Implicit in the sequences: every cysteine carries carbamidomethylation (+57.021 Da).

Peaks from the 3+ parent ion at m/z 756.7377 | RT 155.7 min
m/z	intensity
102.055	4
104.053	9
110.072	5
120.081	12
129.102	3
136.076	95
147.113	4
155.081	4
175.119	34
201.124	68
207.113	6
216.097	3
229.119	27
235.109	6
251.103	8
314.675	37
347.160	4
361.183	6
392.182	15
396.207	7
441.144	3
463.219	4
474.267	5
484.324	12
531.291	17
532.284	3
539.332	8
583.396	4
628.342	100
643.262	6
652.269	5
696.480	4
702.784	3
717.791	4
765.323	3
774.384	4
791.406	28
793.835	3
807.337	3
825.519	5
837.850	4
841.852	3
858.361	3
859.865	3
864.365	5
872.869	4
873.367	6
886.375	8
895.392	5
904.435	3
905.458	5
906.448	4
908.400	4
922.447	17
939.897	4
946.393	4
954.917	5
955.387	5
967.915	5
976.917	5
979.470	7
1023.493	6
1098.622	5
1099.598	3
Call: IGHGTFLNSATAGSEELVPLVR - fairly high
Formula: C100H162N28O32; Monoisotopic mass: 2267.1910 Da; Mass error: +0.1 ppm; Matched intensity: 12%; Measured neutral mass: 2267.191 Da; Residues the ladder does not order: I1-A12, G13-E15, P19-V21
Interpreted peaks: y1 = 175.119 | y4 = 484.324 | F immonium = 120.081 | y10 = 1098.622 | H immonium = 110.072 | y7 = 825.519 | y6 = 696.480 | y5 = 583.396 | E immonium = 102.055

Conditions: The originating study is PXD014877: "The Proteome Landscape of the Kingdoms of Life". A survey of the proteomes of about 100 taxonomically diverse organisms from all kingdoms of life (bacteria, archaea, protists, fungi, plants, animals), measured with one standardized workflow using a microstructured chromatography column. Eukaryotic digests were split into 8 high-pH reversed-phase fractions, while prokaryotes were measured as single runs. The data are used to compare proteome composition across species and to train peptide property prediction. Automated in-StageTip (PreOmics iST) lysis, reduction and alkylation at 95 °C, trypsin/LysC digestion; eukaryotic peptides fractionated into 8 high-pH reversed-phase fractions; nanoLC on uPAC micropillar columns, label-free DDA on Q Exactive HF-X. Proteins were subjected to digestion with trypsin. Peptides were fragmented with HCD.